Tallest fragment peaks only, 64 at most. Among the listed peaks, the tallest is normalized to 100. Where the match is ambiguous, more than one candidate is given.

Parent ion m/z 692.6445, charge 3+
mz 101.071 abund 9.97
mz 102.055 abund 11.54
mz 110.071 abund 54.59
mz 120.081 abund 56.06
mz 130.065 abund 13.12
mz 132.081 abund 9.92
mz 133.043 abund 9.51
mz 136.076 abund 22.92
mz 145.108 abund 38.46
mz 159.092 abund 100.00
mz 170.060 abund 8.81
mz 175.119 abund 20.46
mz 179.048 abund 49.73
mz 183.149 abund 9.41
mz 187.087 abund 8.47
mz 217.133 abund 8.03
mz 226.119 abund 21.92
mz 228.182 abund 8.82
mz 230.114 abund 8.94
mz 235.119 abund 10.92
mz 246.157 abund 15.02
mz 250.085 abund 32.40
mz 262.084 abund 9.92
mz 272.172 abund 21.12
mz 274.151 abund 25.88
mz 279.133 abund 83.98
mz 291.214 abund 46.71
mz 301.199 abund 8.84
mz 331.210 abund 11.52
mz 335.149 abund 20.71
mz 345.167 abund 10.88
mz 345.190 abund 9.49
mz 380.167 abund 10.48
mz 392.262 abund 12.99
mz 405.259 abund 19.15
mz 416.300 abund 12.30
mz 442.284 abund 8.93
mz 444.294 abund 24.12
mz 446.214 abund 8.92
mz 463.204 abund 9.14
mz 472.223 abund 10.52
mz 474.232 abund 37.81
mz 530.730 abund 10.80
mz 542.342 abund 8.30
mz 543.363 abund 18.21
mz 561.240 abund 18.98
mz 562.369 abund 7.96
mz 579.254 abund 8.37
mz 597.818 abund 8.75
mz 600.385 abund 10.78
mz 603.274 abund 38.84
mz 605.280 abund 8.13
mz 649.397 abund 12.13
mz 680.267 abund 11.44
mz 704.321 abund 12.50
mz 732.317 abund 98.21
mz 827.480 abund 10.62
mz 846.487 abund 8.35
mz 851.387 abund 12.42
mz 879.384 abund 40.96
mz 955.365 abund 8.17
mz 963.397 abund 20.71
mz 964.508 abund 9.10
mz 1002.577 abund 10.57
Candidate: [iTRAQ4plex]-EAEEEFWQNQHPQPY 99%
Monoisotopic mass: 2074.9143 Da
Precursor mass error: -1.3 ppm
Intensity explained: 54%
Backbone bonds with an ion: 7 of 14
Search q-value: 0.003
Source protein: NADH dehydrogenase [ubiquinone] 1 beta subcomplex subunit 9 (Ndufb9, Q9CQJ8)
Position in protein: 66-80
Termini: one end was not made by the enzyme
Matched peaks: 159.092 [Imm-W], 732.317 [b(5)], 279.133 [y(2)], 120.081 [Imm-F], 110.071 [Imm-H], 879.384 [b(6)], 603.274 [b(4)], 145.108 [tag ion], 474.232 [b(3)], 274.151 [b(1)], 136.076 [Imm-Y], 226.119 [PQ internal], 246.157 [a(1)], 704.321 [a(5)], 851.387 [a(6)], 102.055 [Imm-E], 235.119 [HP internal], 380.167 [NQH internal], 101.071 [Imm-Q], 345.190 [b(2)]

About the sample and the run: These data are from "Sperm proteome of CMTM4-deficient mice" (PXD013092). organism=Mus musculus. Sample details: material: sperm; itraq mix: Cmtm4 knockout and wild type. Proteins were proteolysed with trypsin. Spectra from Q Exactive.